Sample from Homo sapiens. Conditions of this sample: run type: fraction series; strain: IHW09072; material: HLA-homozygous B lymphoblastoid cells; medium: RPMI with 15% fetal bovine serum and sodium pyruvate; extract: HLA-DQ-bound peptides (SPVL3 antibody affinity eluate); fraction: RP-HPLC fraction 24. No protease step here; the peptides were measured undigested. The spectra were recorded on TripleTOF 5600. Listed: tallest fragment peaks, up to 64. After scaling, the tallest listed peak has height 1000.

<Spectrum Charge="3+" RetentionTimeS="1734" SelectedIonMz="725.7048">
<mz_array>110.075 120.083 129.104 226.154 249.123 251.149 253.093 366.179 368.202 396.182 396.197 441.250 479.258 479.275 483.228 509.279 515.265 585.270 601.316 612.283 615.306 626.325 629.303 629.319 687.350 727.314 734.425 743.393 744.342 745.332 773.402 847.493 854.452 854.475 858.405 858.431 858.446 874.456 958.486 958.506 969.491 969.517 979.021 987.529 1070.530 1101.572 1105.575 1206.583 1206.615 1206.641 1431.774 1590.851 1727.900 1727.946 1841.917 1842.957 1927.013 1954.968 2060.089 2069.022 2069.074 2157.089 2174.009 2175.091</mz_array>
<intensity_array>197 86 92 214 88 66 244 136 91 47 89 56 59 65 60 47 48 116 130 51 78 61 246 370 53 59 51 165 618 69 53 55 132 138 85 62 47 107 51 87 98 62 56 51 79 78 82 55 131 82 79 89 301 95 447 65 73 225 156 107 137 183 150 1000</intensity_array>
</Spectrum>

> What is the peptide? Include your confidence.
DPNRFNPKTFFILHDINS
Conf.: high

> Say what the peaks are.
120.083	immonium F
366.179	internal LHD
368.202	internal PNR
396.197	internal TFF
441.250	internal NPKT
479.258	internal ILHD
483.228	b4
509.279	internal TFFI
585.270	y5
612.283	b5-H2O
629.319	internal PNRFN
727.314	b6-NH3
734.425	internal PKTFFI
744.342	b6
773.402	y13^2
958.506	y8
969.491	b8
969.517	b16-H2O^2
1070.530	b9
1105.575	y9
1206.615	y10
1431.774	y12
1590.851	b13
1727.900	b14
1842.957	b15
2060.089	y17
2175.091	p